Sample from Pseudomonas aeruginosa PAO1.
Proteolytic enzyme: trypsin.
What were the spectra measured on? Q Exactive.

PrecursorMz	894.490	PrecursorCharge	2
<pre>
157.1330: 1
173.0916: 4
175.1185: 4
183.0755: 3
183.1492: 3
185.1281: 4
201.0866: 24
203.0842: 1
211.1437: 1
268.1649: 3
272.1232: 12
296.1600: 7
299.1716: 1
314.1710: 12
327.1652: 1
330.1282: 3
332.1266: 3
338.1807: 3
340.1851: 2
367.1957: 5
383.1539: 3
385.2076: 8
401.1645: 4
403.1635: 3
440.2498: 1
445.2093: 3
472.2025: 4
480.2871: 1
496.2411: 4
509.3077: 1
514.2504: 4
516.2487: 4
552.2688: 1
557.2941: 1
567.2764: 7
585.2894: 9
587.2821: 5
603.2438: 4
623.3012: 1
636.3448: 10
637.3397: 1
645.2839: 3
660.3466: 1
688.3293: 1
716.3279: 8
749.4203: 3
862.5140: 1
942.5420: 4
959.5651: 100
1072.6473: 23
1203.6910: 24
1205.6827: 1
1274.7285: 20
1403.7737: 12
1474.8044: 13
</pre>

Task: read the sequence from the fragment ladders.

The precursor m/z of 894.490 at charge 2+ translates to a neutral mass of 1786.965 Da.

y series | from C-terminus | start H2O + H+ (19.018):
y1 175.1185: +156.1007 = R
y2 338.1807: +163.0622 = Y
y ion 636.3448: +298.1641 = an unresolved gap
y ion 862.5140: +226.1692 = maybe L/I + L/I
y ion 959.5651: +97.0511 = P
y ion 1072.6473: +113.0822 = L/I
y ion 1203.6910: +131.0437 = M
y ion 1274.7285: +71.0375 = A
y ion 1403.7737: +129.0452 = E
y ion 1474.8044: +71.0307 = A
From the last y ion to the intact peptide (MH+): 313.17 = an unresolved gap

b series, N-terminal end first, starting from the mass of a proton (1.007):
b2 201.0866: +200.0793 = maybe A + E; order not shown
b3 314.1710: +113.0844 = L/I
b4 385.2076: +71.0366 = A
b5 514.2504: +129.0428 = E
b6 585.2894: +71.0390 = A
b7 716.3279: +131.0385 = M

Reading, N- to C-terminus: {200.0793}LAEAMLP{226.1692}{298.1641}YR (unresolved stretches are given as masses). L = Leu or Ile.

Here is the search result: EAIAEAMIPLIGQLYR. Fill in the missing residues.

200.0793 = EA (calculated 200.080)
226.1692 = LI (calculated 226.168)
298.1641 = GQL (calculated 298.164)
Total: 1786.965 Da calculated, 1786.965 Da from the precursor.

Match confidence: 99%
Peak identities: 157.13 int(AI-CO), 173.09 a2, 175.12 y1, 183.08 b2-H2O, 183.15 int(IP-CO), 185.13 int(AI), 201.09 b2, 203.08 int(AM), 211.14 int(IP), 272.12 int(AEA), 296.16 b3-H2O, 299.17 int(IGQ), 314.17 b3, 332.13 int(EAM), 338.18 y2, 367.20 b4-H2O, 385.21 b4, 403.16 int(AEAM), 445.21 int(EAMI), 480.29 y8^2, 496.24 b5-H2O, 509.31 int(PLIGQ), 514.25 b5, 557.29 a6, 567.28 b6-H2O, 585.29 b6, 636.34 y5, 688.33 a7, 716.33 b7, 862.51 y7, 942.54 y8-NH3, 959.57 y8, 1072.65 y9, 1203.69 y10, 1274.73 y11, 1403.77 y12, 1474.80 y13